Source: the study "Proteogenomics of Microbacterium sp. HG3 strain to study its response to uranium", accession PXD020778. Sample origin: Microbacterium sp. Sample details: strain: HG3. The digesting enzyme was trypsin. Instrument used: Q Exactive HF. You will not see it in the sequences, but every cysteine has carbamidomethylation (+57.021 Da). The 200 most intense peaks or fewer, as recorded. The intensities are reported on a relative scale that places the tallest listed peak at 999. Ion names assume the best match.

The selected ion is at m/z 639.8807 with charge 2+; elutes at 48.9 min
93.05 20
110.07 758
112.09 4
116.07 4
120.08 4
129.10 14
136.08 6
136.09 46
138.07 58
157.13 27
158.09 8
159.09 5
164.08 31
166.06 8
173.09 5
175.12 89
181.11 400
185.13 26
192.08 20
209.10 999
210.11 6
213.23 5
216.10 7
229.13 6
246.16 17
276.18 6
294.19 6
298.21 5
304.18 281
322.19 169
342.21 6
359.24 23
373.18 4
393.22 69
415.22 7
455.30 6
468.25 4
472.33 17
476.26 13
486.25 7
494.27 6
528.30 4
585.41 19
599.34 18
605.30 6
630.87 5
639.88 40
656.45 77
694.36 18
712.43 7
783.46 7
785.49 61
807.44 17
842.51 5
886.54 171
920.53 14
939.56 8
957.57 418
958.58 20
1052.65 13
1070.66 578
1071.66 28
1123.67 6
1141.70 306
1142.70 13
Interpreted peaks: 175.12 y1, 246.16 y2, 359.24 y3, 472.33 y4, 585.41 y5, 656.45 y6, 785.49 y7, 886.54 y8, 957.57 y9, 1070.66 y10, 1141.70 y11, 209.10 b2, 322.19 b3, 393.22 b4, 494.27 b5, 807.44 b8, 920.53 b9, 158.09 y1-NH3, 229.13 y2-NH3, 342.21 y3-NH3, 455.30 y4-NH3, 939.56 y9-H2O, 1052.65 y10-H2O, 1123.67 y11-H2O, 304.18 b3-H2O, 476.26 b5-H2O, 605.30 b6-H2O, 181.11 a2, 294.19 a3, 630.87 precursor-H2O++, 639.88 precursor++, 157.13 internal AI-CO, 173.09 internal AT, 185.13 internal AI, 298.21 internal ALL, 415.22 internal IATE, 110.07 H immonium, 112.09 R-NH3 immonium, 210.11 b2 M+1, 958.58 y9 M+1, 1071.66 y10 M+1, 1142.70 y11 M+1
Candidates, best first:
1) HAIATEALLLAR: 99%
Monoisotopic mass: 1277.7456 Da | Mass error: +1.0 ppm | Share of listed intensity explained: 94% | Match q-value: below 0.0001 | Observed mass: 1277.747 Da | Order not shown by the fragments: none